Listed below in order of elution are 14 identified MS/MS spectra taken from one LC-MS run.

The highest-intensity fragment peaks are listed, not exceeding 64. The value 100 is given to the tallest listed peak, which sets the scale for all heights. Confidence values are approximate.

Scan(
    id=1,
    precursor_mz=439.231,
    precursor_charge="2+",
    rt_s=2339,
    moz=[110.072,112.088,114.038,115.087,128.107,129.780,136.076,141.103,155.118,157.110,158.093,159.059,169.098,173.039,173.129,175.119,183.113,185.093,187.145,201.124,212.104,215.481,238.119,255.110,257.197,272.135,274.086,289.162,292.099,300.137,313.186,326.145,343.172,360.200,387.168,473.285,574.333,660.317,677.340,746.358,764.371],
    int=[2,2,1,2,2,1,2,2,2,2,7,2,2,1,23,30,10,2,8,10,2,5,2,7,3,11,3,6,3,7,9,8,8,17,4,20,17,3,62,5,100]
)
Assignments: 175.119 y1; 289.162 y2; 360.200 y3; 473.285 y4; 574.333 y5; 677.340 y6; 764.371 y7; 201.124 b2; 157.110 y1-H2O; 158.093 y1-NH3; 272.135 y2-NH3; 343.172 y3-NH3; 660.317 y6-NH3; 746.358 y7-H2O; 183.113 b2-H2O; 387.168 b4-H2O; 173.129 a2; 274.086 int(SCT-H2O); 292.099 int(SCT); 112.088 R-NH3 immonium
First choice: ISCTIANR
Assignment confidence: 0.90
Other contenders: none found

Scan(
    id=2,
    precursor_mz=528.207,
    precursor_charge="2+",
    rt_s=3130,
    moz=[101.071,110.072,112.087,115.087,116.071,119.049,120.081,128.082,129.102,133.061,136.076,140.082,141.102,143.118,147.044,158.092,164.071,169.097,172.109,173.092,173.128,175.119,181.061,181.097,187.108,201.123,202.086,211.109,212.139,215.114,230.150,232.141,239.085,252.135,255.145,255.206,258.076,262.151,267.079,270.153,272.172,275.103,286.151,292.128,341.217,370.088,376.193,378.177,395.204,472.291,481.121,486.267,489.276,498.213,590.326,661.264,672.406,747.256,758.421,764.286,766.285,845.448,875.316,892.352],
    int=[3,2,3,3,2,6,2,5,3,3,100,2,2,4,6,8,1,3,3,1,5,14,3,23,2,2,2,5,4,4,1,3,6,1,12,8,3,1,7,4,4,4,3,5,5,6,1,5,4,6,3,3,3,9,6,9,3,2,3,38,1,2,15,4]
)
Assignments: 175.119 y1; 232.141 y2; 395.204 y3; 498.213 y4; 764.286 y6; 892.352 y7; 292.128 b2; 158.092 y1-NH3; 215.114 y2-NH3; 378.177 y3-NH3; 747.256 y6-NH3; 875.316 y7-NH3; 275.103 b2-NH3; 239.085 int(CY-CO); 267.079 int(CY); 370.088 int(CYC); 101.071 Q immonium; 112.087 R-NH3 immonium; 136.076 Y immonium
First choice: YQCYCYGR
Assignment confidence: 0.90
Other contenders: none found

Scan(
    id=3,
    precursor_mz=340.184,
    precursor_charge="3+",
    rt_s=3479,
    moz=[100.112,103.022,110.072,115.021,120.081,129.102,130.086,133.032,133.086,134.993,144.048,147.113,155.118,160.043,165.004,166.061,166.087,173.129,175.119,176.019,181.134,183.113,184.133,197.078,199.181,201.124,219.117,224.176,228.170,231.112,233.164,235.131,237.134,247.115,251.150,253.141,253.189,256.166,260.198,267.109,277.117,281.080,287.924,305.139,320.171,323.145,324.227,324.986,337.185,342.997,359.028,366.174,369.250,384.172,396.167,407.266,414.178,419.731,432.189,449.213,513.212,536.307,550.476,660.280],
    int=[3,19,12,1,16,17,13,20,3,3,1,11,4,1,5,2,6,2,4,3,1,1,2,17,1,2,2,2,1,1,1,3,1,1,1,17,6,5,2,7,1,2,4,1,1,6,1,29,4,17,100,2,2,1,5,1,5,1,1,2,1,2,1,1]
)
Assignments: 147.113 y1; 260.198 y2; 407.266 y3; 536.307 y4; 337.185 y5++; 247.115 b2; 129.102 y1-H2O; 130.086 y1-NH3; 183.113 b2-CH4SO; 219.117 a2; 110.072 H immonium; 120.081 F immonium
First choice: VM[+15.9949]VHEFIK
Assignment confidence: 0.90
Other contenders: none found

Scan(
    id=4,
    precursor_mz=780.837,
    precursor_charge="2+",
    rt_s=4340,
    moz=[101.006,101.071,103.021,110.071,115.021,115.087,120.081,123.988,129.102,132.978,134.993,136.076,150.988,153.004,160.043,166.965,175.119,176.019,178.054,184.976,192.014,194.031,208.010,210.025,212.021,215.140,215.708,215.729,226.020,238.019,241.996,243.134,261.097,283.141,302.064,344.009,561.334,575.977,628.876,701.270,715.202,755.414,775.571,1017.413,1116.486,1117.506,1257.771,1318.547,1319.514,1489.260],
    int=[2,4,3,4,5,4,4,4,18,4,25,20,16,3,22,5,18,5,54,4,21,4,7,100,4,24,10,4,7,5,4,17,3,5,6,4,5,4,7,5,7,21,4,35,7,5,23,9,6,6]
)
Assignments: 175.119 y1; 701.270 y5; 1017.413 y8; 1116.486 y9; 1318.547 y11; 243.134 b2; 261.097 y2-NH3; 215.140 a2; 101.071 Q immonium; 136.076 Y immonium
First choice: LESDVSTQMEYCR
Assignment confidence: 0.90
Other contenders: none found

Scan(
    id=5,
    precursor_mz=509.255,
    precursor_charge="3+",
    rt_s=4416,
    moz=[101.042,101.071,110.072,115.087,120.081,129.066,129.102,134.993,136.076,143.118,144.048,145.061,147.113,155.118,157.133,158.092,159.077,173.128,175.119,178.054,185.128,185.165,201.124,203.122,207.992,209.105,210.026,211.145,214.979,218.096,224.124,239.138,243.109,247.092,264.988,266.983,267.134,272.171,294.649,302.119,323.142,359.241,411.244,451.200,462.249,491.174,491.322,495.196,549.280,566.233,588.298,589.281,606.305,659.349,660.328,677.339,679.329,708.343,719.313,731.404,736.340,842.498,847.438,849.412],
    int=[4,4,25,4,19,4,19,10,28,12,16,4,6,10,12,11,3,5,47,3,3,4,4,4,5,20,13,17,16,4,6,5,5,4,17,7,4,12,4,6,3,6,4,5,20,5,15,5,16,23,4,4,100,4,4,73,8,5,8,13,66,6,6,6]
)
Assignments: 175.119 y1; 359.241 y3; 462.249 y4; 549.280 y5; 606.305 y6; 677.339 y7; 847.438 y9; 209.105 b2; 323.142 b3; 451.200 b4; 566.233 b5; 679.329 b6; 736.340 b7; 849.412 b8; 158.092 y1-NH3; 588.298 y6-H2O; 589.281 y6-NH3; 294.649 y6-H2O++; 719.313 b7-NH3; 708.343 a7; 129.066 int(AG); 145.061 int(GS); 157.133 int(LA-CO); 185.128 int(LA); 243.109 int(NQ); 495.196 int(HNQD); 101.071 Q immonium; 110.072 H immonium
First choice: AHNQDLGLAGSCLAR
Assignment confidence: 0.90
Other contenders: none found

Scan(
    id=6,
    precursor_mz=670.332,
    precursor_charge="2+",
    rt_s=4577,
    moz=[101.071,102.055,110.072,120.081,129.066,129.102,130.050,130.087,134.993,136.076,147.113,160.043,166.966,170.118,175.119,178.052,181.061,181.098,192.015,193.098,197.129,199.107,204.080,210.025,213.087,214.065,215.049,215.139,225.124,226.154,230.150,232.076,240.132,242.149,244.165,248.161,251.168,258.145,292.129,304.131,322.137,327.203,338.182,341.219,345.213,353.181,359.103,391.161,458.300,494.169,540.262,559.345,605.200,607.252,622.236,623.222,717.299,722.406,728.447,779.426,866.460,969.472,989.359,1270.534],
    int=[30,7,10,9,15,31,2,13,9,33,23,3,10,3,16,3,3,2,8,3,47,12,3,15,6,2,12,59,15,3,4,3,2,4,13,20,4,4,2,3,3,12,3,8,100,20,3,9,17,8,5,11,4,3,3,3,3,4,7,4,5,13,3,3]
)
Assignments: 147.113 y1; 248.161 y2; 345.213 y3; 458.300 y4; 559.345 y5; 722.406 y6; 779.426 y7; 866.460 y8; 969.472 y9; 129.102 y1-H2O; 130.087 y1-NH3; 230.150 y2-H2O; 327.203 y3-H2O; 540.262 y10-H2O++; 225.124 b2-H2O; 353.181 b3-H2O; 102.055 a1; 215.139 a2; 181.098 int(PT-H2O); 199.107 int(PT); 204.080 int(QC-CO); 232.076 int(QC); 242.149 int(IQ); 304.131 int(GYT-H2O); 322.137 int(GYT); 101.071 Q immonium; 136.076 Y immonium
First choice: EIQCSGYTLPTK
Assignment confidence: 0.90
Other contenders: none found

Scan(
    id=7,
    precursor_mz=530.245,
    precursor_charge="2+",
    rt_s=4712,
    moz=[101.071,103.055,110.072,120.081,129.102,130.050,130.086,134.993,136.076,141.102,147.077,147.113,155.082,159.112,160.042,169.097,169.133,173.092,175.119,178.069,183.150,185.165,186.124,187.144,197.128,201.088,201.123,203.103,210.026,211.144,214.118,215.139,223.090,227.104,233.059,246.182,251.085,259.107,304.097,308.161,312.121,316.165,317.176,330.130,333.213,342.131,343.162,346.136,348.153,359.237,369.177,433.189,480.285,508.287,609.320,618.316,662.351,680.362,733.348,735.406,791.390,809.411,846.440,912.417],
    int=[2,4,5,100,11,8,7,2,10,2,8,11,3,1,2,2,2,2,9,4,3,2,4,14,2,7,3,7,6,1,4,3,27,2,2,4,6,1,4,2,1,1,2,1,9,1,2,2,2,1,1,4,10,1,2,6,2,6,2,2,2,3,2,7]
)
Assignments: 147.113 y1; 246.182 y2; 333.213 y3; 480.285 y4; 609.320 y5; 680.362 y6; 809.411 y7; 912.417 y8; 251.085 b2; 129.102 y1-H2O; 130.086 y1-NH3; 662.351 y6-H2O; 791.390 y7-H2O; 223.090 a2; 173.092 int(EA-CO); 201.088 int(EA); 233.059 int(CE); 304.097 int(CEA); 312.121 int(EAE-H2O); 330.130 int(EAE); 120.081 F immonium
First choice: FCEAEFSVK
Assignment confidence: 0.90
Other contenders: none found

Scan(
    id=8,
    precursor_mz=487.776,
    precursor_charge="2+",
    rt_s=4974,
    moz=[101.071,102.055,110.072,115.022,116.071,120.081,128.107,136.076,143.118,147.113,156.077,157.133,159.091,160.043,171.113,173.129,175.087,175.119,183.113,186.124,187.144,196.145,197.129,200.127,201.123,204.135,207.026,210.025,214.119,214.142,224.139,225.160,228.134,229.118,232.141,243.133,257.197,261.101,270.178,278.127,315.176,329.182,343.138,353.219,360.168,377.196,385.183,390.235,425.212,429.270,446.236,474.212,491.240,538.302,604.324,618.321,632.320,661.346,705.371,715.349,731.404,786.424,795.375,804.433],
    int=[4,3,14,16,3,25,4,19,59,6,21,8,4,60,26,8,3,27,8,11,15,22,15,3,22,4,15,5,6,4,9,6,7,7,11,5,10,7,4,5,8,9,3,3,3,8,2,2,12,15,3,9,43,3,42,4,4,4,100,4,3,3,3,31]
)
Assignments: 175.119 y1; 278.127 y2; 377.196 y3; 491.240 y4; 604.324 y5; 705.371 y6; 804.433 y7; 171.113 b2; 270.178 b3; 261.101 y2-NH3; 360.168 y3-NH3; 474.212 y4-NH3; 786.424 y7-H2O; 353.219 b4-H2O; 143.118 a2; 173.129 int(VT-CO); 183.113 int(VT-H2O); 186.124 int(NV-CO); 201.123 int(VT); 214.119 int(NV); 228.134 int(IN); 329.182 int(TIN)
First choice: GLVTINVCR
Assignment confidence: 0.90
Other contenders: none found

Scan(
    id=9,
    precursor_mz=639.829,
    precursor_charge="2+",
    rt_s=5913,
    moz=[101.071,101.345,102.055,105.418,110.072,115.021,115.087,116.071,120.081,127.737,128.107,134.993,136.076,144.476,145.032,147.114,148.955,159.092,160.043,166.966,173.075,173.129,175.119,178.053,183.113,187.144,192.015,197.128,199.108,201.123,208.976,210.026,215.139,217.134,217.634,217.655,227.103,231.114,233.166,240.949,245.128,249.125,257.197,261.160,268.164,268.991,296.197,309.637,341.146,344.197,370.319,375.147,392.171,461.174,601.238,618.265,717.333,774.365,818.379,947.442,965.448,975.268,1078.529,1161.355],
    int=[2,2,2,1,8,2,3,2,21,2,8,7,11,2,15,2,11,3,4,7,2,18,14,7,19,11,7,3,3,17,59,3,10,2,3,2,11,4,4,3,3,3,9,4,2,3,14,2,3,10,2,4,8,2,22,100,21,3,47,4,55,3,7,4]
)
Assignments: 175.119 y1; 392.171 y3; 618.265 y5; 309.637 y5++; 717.333 y6; 818.379 y7; 965.448 y8; 215.139 b2; 375.147 y3-NH3; 601.238 y5-NH3; 947.442 y8-H2O; 197.128 b2-H2O; 296.197 b3-H2O; 187.144 a2; 173.129 int(TV-CO); 183.113 int(TV-H2O); 199.108 int(PE-CO); 201.123 int(TV); 227.103 int(PE); 231.114 int(FT-H2O); 249.125 int(FT); 341.146 int(PEN); 102.055 E immonium; 120.081 F immonium
First choice: LTVFTVPENCR
Assignment confidence: 0.90
Other contenders: none found

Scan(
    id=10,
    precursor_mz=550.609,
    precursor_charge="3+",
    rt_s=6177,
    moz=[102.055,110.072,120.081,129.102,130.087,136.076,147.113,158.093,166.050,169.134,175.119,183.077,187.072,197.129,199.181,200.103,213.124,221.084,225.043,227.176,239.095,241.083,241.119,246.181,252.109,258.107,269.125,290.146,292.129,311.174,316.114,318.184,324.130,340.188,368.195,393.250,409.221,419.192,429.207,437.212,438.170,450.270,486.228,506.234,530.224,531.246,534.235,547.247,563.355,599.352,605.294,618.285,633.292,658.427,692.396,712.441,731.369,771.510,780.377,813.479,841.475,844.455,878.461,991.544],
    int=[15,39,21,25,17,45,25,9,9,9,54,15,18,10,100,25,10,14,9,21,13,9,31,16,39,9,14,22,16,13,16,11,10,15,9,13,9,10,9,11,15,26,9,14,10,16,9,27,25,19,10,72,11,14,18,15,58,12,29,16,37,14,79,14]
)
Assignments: 175.119 y1; 290.146 y2; 419.192 y3; 547.247 y4; 618.285 y5; 731.369 y6; 844.455 y7; 200.103 b2; 158.093 y1-NH3; 530.224 y4-NH3; 183.077 b2-NH3; 269.125 b3-H2O; 368.195 b4-H2O; 102.055 E immonium; 136.076 Y immonium
First choice: AQSVYQELLAQEDR
Assignment confidence: 0.99
Other contenders: none found

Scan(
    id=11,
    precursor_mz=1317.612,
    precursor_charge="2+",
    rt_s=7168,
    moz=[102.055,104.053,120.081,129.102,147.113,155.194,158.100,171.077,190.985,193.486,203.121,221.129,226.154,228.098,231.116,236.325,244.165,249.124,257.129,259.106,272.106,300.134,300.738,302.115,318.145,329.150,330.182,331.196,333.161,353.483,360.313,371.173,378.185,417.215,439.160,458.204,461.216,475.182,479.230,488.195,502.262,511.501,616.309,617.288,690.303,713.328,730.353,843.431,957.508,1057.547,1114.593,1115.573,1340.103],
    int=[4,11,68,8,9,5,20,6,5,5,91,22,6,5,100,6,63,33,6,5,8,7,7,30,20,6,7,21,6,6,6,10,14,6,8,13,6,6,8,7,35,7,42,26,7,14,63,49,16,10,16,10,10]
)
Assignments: 147.113 y1; 244.165 y2; 331.196 y3; 502.262 y5; 616.309 y6; 730.353 y7; 843.431 y8; 1114.593 y11; 231.116 b2; 378.185 b3; 479.230 b4; 129.102 y1-H2O; 226.154 y2-H2O; 713.328 y7-NH3; 461.216 b4-H2O; 203.121 a2; 221.129 int(FT-CO); 249.124 int(FT); 104.053 M immonium; 120.081 F immonium
First choice: MVFTSSADGGSYICTGTLLNNGNSPK
Assignment confidence: 0.90
Other contenders: none found

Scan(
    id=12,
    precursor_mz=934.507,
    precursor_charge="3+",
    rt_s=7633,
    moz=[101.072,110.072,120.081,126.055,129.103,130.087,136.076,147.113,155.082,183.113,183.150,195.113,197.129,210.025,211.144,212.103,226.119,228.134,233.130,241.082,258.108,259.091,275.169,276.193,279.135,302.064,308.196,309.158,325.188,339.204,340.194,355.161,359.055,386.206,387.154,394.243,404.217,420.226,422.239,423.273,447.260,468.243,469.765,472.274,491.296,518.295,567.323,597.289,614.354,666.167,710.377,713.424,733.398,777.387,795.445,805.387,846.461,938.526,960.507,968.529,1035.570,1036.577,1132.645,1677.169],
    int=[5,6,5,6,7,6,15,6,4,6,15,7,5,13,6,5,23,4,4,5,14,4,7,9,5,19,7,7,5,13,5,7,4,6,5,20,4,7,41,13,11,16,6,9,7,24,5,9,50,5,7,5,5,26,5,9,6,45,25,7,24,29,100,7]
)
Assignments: 147.113 y1; 275.169 y2; 404.217 y3; 614.354 y5; 713.424 y6; 938.526 y8; 469.765 y8++; 1035.570 y9; 518.295 y9++; 1132.645 y10; 212.103 b3; 309.158 b4; 422.239 b5; 960.507 b10; 129.103 y1-H2O; 130.087 y1-NH3; 386.206 y3-H2O; 394.243 a5; 155.082 int(GP); 183.150 int(PL-CO); 195.113 int(PP); 197.129 int(VP); 211.144 int(PL); 226.119 int(PQ); 228.134 int(QV); 241.082 int(EE-H2O); 258.108 int(QE); 259.091 int(EE); 308.196 int(PPL); 325.188 int(PQV); 339.204 int(LPQ); 355.161 int(PQE); 387.154 int(QEE); 420.226 int(PPPQ); 468.243 int(LPQE); 597.289 int(PLQEE); 101.072 Q immonium; 1036.577 y9 isotope
First choice: GGPPLPQEAIPLQEELPPPQVPIEQK
Assignment confidence: 0.90
Other contenders: none found

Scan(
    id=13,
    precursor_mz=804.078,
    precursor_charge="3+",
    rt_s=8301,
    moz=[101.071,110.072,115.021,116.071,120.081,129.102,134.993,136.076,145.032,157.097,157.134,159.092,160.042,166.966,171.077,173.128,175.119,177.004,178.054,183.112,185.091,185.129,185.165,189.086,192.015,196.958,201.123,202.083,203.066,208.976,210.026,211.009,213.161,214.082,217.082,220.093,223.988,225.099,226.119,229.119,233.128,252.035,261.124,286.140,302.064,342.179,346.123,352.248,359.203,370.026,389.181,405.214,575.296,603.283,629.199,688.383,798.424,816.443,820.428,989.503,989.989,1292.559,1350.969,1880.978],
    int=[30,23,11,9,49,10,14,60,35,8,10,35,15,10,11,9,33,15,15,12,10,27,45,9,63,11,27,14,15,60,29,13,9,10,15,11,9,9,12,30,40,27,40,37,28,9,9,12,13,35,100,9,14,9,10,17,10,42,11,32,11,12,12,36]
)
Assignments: 175.119 y1; 359.203 y3; 575.296 y5; 688.383 y6; 816.443 y7; 1880.978 y17; 989.503 y18++; 229.119 b2; 286.140 b3; 342.179 y3-NH3; 798.424 y7-H2O; 201.123 a2; 101.071 Q immonium; 120.081 F immonium
First choice: LDGFPPGRPSLDNLDQICLPSR
Assignment confidence: 0.90
Other contenders: none found

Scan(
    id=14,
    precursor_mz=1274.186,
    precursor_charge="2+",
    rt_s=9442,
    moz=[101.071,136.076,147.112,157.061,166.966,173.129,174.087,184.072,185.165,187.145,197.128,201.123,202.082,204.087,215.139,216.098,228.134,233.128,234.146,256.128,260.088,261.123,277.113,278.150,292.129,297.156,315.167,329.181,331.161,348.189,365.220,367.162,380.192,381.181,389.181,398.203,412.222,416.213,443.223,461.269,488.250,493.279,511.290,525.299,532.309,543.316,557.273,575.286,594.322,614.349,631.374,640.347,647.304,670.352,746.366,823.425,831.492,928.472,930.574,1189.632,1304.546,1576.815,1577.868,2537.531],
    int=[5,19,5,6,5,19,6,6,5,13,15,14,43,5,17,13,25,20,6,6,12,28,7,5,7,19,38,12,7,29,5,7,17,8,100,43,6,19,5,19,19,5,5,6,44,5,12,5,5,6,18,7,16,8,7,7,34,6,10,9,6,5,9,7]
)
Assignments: 147.112 y1; 234.146 y2; 348.189 y3; 461.269 y4; 532.309 y5; 631.374 y6; 831.492 y8; 930.574 y9; 202.082 b2; 315.167 b3; 416.213 b4; 331.161 y3-NH3; 614.349 y6-NH3; 184.072 b2-H2O; 297.156 b3-H2O; 398.203 b4-H2O; 511.290 b5-H2O; 174.087 a2; 173.129 int(SI-CO); 187.145 int(IT-CO); 197.128 int(IT-H2O); 201.123 int(SI); 215.139 int(IT); 216.098 int(TN); 228.134 int(NL); 256.128 int(PGT); 329.181 int(LTN); 443.223 int(TNLN); 647.304 int(PGTEYV); 136.076 Y immonium
First choice: NSITLTNLNPGTEYVVSIVALNSK
Assignment confidence: 0.90
Other contenders: none found

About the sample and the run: Peptides were generated by digestion with trypsin. What were the spectra measured on? Q Exactive HF.